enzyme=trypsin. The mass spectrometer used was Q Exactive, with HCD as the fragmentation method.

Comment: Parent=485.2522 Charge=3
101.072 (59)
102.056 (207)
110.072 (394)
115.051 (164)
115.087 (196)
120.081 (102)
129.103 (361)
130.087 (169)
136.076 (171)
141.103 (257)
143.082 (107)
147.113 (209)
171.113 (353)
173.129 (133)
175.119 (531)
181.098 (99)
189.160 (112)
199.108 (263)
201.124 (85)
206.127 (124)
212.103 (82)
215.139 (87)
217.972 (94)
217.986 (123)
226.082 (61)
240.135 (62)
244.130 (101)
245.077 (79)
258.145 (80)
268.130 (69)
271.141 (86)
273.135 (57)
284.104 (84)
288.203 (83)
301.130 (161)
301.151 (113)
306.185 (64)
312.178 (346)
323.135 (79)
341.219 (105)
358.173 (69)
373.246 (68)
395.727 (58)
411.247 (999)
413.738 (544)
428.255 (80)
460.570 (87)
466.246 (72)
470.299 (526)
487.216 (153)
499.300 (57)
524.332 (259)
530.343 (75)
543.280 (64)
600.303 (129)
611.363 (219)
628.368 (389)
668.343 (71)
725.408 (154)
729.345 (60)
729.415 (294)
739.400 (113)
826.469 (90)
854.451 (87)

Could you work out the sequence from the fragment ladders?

Neutral mass 1452.735 Da (precursor m/z 485.2522, 3+).

y series from the C-terminal end, starting value H2O + H+ (19.018):
y1 175.119: +156.101 = R
y2 312.178: +137.059 = H
y3 411.247: +99.069 = V
y4 524.332: +113.085 = L/I
y5 611.363: +87.031 = S
y6 725.408: +114.045 = N
y7 854.451: +129.043 = E
Subtract the last y ion from the whole peptide (MH+): 599.29 = an unresolved gap

b series from the N-terminal end, starting value H+ (1.007):
b? 358.173: +357.166 = an unresolved gap
b? 487.216: +129.043 = E
b? 600.303: +113.087 = L/I
b? 729.345: +129.042 = E

That gives <gap 357.166>ELENSLVHR; these steps do not settle the rest. Each L may be isoleucine.

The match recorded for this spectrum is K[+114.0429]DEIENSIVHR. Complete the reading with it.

357.166 = K[+114.0429]D (calculated 357.165)
Its calculated mass is 1452.732 Da, and the precursor gives 1452.735.

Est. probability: 0.99
Assignments: immonium E 102.06; immonium H 110.07; y1 175.12; y3 2+ 206.13; y5 2+ 306.19; y2 312.18; b2 358.17; y3 411.25; b3 487.22; y4 524.33; b4 600.30; y5 611.36; y6 725.41; b5 729.35; y7 854.45